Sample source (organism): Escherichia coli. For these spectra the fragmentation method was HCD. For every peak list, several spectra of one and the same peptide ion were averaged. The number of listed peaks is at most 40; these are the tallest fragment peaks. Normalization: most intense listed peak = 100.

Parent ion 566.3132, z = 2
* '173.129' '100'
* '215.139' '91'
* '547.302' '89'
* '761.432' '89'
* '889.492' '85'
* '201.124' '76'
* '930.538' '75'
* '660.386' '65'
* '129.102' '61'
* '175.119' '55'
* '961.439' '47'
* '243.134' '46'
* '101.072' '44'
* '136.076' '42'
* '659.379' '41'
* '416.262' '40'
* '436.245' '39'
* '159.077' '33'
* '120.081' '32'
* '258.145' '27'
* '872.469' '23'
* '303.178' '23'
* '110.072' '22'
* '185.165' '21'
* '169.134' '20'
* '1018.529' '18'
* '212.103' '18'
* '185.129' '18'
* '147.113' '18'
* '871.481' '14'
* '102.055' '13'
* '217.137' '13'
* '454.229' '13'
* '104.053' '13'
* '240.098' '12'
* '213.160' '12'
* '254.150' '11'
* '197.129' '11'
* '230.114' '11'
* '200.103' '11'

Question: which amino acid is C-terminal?
Arginine, i.e. R.

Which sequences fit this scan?
LEQTIMLQR
Match confidence: 99%

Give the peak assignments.
- 215.139: a2
- 547.302: y4
- 761.432: y6
- 889.492: y7
- 660.386: y5
- 175.119: y1
- 243.134: b2
- 101.072: imm. Q
- 416.262: y3
- 436.245: y7-H2O(2+)
- 872.469: y7-NH3
- 303.178: y2
- 1018.529: y8
- 212.103: internal QT-H2O
- 871.481: y7-H2O
- 102.055: imm. E
- 454.229: b4-H2O
- 104.053: imm. M
- 230.114: internal QT

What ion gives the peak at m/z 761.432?
The annotation at m/z 761.432 is y6, which stands for the last 6 residues (TIMLQR), charge 1+.

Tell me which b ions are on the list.
b2.

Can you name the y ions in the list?
y1, y2, y3, y4, y5, y6, y7 and y8.